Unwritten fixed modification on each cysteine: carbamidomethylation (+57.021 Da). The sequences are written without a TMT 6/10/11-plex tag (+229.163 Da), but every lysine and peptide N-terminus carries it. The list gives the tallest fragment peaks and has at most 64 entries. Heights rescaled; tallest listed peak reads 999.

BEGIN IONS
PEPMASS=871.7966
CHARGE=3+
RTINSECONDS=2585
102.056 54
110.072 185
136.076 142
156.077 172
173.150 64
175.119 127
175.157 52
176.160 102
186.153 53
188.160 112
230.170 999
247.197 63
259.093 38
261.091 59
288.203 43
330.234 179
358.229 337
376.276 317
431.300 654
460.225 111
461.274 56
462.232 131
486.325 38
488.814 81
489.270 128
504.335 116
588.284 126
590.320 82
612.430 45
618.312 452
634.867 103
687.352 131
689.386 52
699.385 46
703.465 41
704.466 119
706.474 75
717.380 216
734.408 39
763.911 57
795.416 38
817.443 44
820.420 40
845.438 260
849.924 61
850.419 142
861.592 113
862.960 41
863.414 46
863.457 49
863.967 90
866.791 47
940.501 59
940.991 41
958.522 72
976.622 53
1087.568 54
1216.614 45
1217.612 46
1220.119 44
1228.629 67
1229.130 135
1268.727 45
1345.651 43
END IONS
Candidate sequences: {"QMEVQLEEEYEDKQK": 0.99}
Modifications: only the fixed ones | Formula: C105[13C]12H188N23[15N]3O38S | Error: +2.6 ppm | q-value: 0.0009 | Protein: Unconventional myosin-XVIIIa (Myo18a, Q9JMH9) | Protein positions: 1606-1620 | Precursor neutral mass: 2612.368 Da
Peak identities:
* 376.276 = y1
* 504.335 = y2
* 861.592 = y3
* 431.300 = y3++
* 976.622 = y4
* 488.814 = y4++
* 1268.727 = y6
* 634.867 = y6++
* 699.385 = y7++
* 763.911 = y8++
* 358.229 = b1
* 489.270 = b2
* 618.312 = b3
* 717.380 = b4
* 845.438 = b5
* 958.522 = b6
* 1087.568 = b7
* 1216.614 = b8
* 1345.651 = b9
* 486.325 = y2-H2O
* 330.234 = a1
* 461.274 = a2
* 590.320 = a3
* 689.386 = a4
* 817.443 = a5
* 259.093 = internal EE
* 261.091 = internal ME
* 102.056 = imm(E)
* 136.076 = imm(Y)
* 230.170 = tag ion
* 1217.612 = b8 iso1

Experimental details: The sample derives from Mus musculus. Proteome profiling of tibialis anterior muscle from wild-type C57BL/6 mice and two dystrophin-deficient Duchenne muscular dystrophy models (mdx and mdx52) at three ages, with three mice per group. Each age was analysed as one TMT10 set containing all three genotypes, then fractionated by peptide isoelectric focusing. Recorded for this sample: strain: C57BL/6 background; material: tibialis anterior muscle; health: mixed: healthy and Duchenne muscular dystrophy models; multiplexed genotypes: wild type, mdx, mdx52 (3 mice each); fraction: IEF fraction 32. The digestion used trypsin. Instrument = Q Exactive; fragmentation = HCD.